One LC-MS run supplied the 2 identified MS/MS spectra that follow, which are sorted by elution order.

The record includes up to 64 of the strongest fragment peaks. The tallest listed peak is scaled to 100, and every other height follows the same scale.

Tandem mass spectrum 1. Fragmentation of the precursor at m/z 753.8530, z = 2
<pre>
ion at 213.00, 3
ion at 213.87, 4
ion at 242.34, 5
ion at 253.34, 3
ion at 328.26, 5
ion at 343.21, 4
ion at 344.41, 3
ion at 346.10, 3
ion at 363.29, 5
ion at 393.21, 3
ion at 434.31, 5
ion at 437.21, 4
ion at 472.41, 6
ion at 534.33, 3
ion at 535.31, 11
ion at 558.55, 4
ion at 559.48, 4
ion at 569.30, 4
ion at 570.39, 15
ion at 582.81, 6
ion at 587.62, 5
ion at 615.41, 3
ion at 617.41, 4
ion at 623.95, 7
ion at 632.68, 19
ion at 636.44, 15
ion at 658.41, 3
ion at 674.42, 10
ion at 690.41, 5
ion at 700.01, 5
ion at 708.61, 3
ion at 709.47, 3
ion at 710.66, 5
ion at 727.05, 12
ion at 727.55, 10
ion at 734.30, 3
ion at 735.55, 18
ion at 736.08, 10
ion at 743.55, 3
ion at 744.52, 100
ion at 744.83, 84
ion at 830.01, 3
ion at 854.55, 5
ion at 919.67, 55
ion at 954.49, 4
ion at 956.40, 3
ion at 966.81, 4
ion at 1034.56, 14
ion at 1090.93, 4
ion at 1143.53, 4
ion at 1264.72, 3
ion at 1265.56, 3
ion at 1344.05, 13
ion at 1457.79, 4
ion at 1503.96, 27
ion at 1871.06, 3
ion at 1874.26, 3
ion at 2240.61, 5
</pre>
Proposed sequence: QLTEDPWTTASEK as its M+1 isotope - confident, 99%
Cleavages seen: 8 of 12
Protein's organism: Desulfonema limicola
Interpreted peaks:
* 242.34 = b(2)
* 343.21 = b(3)
* 363.29 = y(3)
* 434.31 = y(4)
* 472.41 = b(4)
* 535.31 = y(5)
* 559.48 = a(5)
* 569.30 = b(5)-H2O
* 570.39 = b(5)-NH3
* 587.62 = b(5)
* 623.95 = y(11)-H2O 2+
* 632.68 = y(11) 2+
* 636.44 = y(6)
* 744.52 = p-H2O 2+
* 919.67 = y(8)
* 954.49 = b(8)-NH3
* 1034.56 = y(9)
* 1143.53 = b(10)
* 1264.72 = y(11)
* 1265.56 = y(11) 13C

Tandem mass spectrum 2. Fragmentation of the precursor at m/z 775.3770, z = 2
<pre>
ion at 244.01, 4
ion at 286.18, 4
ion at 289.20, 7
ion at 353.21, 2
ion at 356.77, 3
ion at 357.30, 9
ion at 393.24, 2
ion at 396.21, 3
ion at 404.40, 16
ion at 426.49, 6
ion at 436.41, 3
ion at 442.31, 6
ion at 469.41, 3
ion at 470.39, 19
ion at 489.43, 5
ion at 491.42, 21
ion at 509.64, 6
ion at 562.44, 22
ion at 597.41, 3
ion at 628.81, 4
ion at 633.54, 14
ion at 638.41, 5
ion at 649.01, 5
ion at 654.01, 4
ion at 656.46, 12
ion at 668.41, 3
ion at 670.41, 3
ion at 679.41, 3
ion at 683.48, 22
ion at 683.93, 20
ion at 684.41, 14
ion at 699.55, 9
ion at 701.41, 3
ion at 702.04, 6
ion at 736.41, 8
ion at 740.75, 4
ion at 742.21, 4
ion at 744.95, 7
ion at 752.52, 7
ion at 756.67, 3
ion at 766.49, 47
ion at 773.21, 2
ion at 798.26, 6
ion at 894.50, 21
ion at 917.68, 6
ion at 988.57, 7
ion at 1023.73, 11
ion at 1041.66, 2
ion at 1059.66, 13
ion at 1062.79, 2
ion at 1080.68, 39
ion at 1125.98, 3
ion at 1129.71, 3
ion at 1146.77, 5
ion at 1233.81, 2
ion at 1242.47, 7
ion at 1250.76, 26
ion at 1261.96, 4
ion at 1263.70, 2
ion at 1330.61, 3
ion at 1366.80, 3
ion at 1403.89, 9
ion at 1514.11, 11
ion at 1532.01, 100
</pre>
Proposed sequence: ALN[Deamidated]GLGENFAASDAAK - confident, 98%
Cleavages seen: 12 of 15
Protein's organism: Desulfonema limicola
Interpreted peaks:
* 289.20 = y(3)
* 357.30 = b(4)
* 404.40 = y(4)
* 470.39 = b(5)
* 491.42 = y(5)
* 562.44 = y(6)
* 597.41 = y(12) 2+
* 633.54 = y(7)
* 638.41 = b(7)-H2O
* 656.46 = b(7)
* 683.48 = y(14) 2+
* 752.52 = b(8)-H2O
* 766.49 = p-H2O 2+
* 894.50 = y(9)
* 917.68 = b(9)
* 988.57 = b(10)
* 1023.73 = y(10)
* 1041.66 = b(11)-H2O
* 1059.66 = b(11)
* 1080.68 = y(11)
* 1129.71 = b(12)-NH3
* 1146.77 = b(12)
* 1250.76 = y(13)
* 1403.89 = b(15)

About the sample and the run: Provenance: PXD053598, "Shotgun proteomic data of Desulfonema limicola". The sample under study is from Desulfonema limicola str. Jadebusen. Proteogenomic study of substrate-dependent catabolic and regulatory networks in the sulfate-reducing family Desulfobacteraceae. This dataset covers shotgun proteomes (soluble fraction) of Desulfonema limicola grown anaerobically with different organic substrates, here butyrate and a fatty acid mix, in biological replicates. The protease used was trypsin. The data come from Bruker Daltonics amaZon series. Fragments were measured at unit resolution, so match them within 0.5 m/z.